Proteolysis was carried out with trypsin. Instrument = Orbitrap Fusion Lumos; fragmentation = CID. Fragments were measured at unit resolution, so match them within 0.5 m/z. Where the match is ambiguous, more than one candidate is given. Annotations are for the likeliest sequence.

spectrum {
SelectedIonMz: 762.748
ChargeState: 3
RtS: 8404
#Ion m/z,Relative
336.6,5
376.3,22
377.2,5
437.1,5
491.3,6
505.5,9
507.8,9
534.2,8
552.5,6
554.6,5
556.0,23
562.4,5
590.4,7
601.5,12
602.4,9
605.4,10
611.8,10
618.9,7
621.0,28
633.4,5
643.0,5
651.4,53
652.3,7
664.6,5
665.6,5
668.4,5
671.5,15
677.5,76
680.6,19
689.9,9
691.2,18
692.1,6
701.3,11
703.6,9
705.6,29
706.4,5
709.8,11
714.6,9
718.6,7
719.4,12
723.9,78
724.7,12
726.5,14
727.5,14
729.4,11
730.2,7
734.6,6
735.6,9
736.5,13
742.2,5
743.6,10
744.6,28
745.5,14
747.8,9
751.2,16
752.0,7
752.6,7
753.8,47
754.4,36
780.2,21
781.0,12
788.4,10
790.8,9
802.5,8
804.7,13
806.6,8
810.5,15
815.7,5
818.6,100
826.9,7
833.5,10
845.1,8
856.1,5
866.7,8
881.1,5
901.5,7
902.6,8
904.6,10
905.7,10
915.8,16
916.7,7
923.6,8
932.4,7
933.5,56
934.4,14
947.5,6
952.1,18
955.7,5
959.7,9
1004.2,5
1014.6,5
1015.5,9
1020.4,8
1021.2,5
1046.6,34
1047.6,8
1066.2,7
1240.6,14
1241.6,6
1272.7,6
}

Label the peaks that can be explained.
mz,ion
651.4,y(6)
1014.6,y(9) +HLI
507.8,y(9)++
1240.6,y(11) +PE
621.0,y(11)++
677.5,y(12)++ +I
719.4,b(4)
933.5,b(6) +VD
1046.6,b(7) +I
1272.7,b(9) +PE
705.6,b(10)++ +H
818.6,b(12)++ +LI
923.6,b(14)++ +PL
952.1,b(15)++ +G
723.9,b(17)+++ +HE
633.4,y(6)-H2O
652.3,y(6) M+1
934.4,b(6) M+1
1047.6,b(7) M+1
1241.6,y(11) M+1

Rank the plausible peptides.
(tmt)-DVFQVDIPEHLIPLGHEV
How sure: confident, 99%

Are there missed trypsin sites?
Count: 0.

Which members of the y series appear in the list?
y6, y9, y11 and y12.

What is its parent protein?
Protein EOLA1 (EOLA1, Q8TE69), residues 141 to 158 (other genes whose proteins hold it: 1).

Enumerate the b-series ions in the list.
b4, b6, b7, b9, b10, b12, b14, b15 and b17.